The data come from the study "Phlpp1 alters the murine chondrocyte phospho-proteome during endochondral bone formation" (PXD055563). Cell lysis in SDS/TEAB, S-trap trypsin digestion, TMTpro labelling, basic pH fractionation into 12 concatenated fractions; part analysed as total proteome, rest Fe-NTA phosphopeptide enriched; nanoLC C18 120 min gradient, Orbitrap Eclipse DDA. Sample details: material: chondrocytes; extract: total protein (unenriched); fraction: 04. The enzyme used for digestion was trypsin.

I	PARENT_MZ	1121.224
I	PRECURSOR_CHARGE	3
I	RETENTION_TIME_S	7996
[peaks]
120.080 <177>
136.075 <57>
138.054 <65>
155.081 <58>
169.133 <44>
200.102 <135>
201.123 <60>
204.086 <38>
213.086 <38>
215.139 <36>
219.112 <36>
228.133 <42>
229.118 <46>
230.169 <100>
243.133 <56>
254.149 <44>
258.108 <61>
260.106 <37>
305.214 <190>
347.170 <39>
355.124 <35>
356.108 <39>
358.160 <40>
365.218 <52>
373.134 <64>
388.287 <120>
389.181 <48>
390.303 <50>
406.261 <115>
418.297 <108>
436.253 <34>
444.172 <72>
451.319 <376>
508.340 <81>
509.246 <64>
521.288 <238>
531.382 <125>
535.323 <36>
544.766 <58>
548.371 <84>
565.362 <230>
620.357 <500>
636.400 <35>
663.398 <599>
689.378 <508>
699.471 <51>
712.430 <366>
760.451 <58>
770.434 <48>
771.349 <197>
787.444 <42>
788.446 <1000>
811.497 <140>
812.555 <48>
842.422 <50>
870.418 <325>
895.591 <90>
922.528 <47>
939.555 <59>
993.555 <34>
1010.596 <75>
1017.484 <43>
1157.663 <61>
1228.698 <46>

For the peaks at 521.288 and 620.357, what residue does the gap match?
Gap of 99.069 observed, consistent with residue mass 99.068 for valine (V).

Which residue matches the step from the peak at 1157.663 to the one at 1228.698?
The two peaks differ by 71.035; this matches alanine (A), residue mass 71.037.

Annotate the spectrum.
451.319 -> y1, 565.362 -> y2, 712.430 -> y3, 811.497 -> y4, 939.555 -> y5, 1010.596 -> y6, 1157.663 -> y7, 1228.698 -> y8, 406.261 -> b1, 521.288 -> b2, 620.357 -> b3, 771.349 -> b4, 870.418 -> b5, 1017.484 -> b6, 922.528 -> y5-17, 842.422 -> a5, 347.170 -> QAF internal, 355.124 -> QED-18 internal, 358.160 -> EDL internal, 373.134 -> QED internal, 444.172 -> AQED internal, 120.080 -> Imm-F, 305.214 -> tag ion

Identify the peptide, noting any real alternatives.
[TMTpro]-TDVC[Trioxidation]VFAAQEDLETMQAFAQVFNK[TMTpro]
Confidence: 90%
Other contenders: none found

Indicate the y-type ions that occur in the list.
y1, y2, y3, y4, y5, y6, y7 and y8.